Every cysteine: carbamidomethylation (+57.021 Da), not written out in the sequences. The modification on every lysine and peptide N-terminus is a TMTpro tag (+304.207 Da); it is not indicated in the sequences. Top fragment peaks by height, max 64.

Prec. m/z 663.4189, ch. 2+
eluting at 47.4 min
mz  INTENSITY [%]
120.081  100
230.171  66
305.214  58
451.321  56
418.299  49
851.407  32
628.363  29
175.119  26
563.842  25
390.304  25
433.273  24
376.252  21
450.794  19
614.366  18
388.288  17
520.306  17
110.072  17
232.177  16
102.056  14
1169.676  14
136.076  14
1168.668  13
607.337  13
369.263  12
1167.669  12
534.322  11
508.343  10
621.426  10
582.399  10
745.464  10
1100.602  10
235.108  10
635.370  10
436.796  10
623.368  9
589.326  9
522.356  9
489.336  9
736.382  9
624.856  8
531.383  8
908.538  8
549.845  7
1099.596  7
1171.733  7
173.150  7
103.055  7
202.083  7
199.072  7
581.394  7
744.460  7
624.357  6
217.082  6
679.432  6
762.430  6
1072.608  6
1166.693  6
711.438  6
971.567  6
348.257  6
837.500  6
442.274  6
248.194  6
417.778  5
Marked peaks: {"451.321": "y1 +K", "621.426": "y3 +GI", "837.500": "y5 +SE", "908.538": "y6 +A", "418.299": "b1 +L", "489.336": "b2 +A", "762.430": "b5 +SEG", "390.304": "a1", "102.056": "Imm-E", "305.214": "intact tag"}
Shortlist:
1) LASEGIK [toss-up, 60%]
2) IASEGLK [long shot, 35%]
The sequence fits with Ile and with Leu.
Precursor neutral mass: 1324.823 Da
Likely co-fragmented peptide: AGSSEDFTNSVSNPDNIKR [z=4] - y1 175.119, b2 433.273, b3 520.306, b4 607.337, b5 736.382, b6 851.407

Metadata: Taxonomy: Arabidopsis thaliana. Sample conditions: material: seedlings; medium: MS solid medium. Digested with trypsin. MS/MS on Q Exactive HF, fragmentation by HCD.